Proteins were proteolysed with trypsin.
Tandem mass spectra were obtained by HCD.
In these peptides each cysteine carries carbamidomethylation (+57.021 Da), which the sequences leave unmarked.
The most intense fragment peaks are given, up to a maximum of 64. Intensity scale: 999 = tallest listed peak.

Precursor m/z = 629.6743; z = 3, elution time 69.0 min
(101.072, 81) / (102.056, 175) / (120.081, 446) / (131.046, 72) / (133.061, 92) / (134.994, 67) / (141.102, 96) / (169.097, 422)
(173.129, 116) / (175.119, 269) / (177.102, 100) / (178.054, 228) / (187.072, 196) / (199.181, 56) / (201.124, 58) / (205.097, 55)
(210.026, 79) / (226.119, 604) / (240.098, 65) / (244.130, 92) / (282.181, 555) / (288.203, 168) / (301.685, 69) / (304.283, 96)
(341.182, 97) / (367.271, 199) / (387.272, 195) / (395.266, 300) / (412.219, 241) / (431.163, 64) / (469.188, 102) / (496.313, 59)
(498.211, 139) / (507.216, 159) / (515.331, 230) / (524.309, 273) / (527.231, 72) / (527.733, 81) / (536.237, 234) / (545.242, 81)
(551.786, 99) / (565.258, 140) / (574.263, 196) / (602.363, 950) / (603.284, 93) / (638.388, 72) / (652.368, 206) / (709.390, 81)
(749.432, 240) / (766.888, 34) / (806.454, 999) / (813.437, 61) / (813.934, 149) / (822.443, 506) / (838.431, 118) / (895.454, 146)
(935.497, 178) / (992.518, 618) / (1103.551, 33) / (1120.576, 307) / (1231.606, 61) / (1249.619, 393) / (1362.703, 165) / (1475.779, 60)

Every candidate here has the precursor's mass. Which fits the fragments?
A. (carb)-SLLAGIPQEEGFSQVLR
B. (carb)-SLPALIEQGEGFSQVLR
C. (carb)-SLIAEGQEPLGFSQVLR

B fits best. Matched b and y ions stand at 12 for A, 20 for B and 11 for C.

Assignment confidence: 0.99
Peak assignments: 175.119 = y1, 288.203 = y2, 387.272 = y3, 515.331 = y4, 602.363 = y5, 301.685 = y5²⁺, 749.432 = y6, 806.454 = y7, 935.497 = y8, 992.518 = y9, 1120.576 = y10, 1249.619 = y11, 1362.703 = y12, 1475.779 = y13, 822.443 = y15²⁺, 131.046 = b1, 244.130 = b2, 341.182 = b3, 412.219 = b4, 638.388 = b6, 1103.551 = y10-NH3, 551.786 = y10-H2O²⁺, 1231.606 = y11-H2O, 813.437 = y15-H2O²⁺, 813.934 = y15-NH3²⁺, 226.119 = b2-H2O, 141.102 = int PA-CO, 169.097 = int PA, 177.102 = int GF-CO, 187.072 = int GE, 205.097 = int GF, 282.181 = int LPA, 395.266 = int LPAL, 524.309 = int PALIE, 652.368 = int PALIEQ, 101.072 = imm. Q, 102.056 = imm. E, 120.081 = imm. F